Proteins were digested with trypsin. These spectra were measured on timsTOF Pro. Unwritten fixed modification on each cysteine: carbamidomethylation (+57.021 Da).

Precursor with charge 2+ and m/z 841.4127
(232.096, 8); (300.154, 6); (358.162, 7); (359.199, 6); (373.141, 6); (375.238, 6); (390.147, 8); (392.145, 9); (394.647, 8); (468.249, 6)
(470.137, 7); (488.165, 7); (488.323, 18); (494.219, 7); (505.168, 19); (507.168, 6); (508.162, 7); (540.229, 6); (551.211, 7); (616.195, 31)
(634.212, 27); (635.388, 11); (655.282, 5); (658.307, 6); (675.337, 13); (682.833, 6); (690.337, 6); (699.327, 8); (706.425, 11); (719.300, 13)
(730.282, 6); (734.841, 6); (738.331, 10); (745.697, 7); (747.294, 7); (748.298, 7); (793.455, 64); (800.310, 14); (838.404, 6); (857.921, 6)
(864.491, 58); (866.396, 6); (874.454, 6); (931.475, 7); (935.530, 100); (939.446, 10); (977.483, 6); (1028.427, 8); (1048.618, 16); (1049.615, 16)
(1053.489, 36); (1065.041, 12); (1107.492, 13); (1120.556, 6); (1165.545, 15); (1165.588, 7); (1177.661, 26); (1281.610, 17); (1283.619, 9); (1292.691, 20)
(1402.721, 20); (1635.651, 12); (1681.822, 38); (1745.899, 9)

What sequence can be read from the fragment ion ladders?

Precursor neutral mass is 1680.811 Da (m/z 841.4127, charge state 2+).

y series (read from the C-terminus; start 19.018, water plus a proton):
y ion 375.238: +356.220 = an unresolved gap
y ion 488.323: +113.085 = L/I
y ion 635.388: +147.065 = F
y ion 706.425: +71.037 = A
y ion 793.455: +87.030 = S
y ion 864.491: +71.036 = A
y ion 935.530: +71.039 = A
y ion 1048.618: +113.088 = L/I
y ion 1177.661: +129.043 = E
y ion 1292.691: +115.030 = D
The last y ion falls 389.13 short of MH+, which corresponds to an unresolved gap

The b-ion series, read from the N-terminus, with a start of 1.007 (one proton):
b ion 390.147: +389.140 = an unresolved gap
b ion 505.168: +115.021 = D
b ion 634.212: +129.044 = E
b ion 747.294: +113.082 = L/I

Sequence with mass gaps: <gap 389.140>DELAASAFL<gap 356.220>. Each L may be isoleucine.

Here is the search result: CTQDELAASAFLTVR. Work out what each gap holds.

The gap of 389.140 is C(cam)TQ, calculated 389.137.
The gap of 356.220 is TVR, calculated 356.217.
Whole peptide: calculated 1680.814 Da, measured 1680.811.

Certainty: firm
Matched peaks: 375.238 -> y(3); 488.323 -> y(4); 635.388 -> y(5); 706.425 -> y(6); 793.455 -> y(7); 864.491 -> y(8); 935.530 -> y(9); 1048.618 -> y(10); 1177.661 -> y(11); 1292.691 -> y(12); 390.147 -> b(3); 505.168 -> b(4); 634.212 -> b(5); 747.294 -> b(6); 1402.721 -> y(13)-H2O; 616.195 -> b(5)-H2O; 730.282 -> b(6)-NH3; 800.310 -> b(7)-H2O; 719.300 -> a(6); 1681.822 -> precursor; 358.162 -> int DEL; 1049.615 -> y(10)+i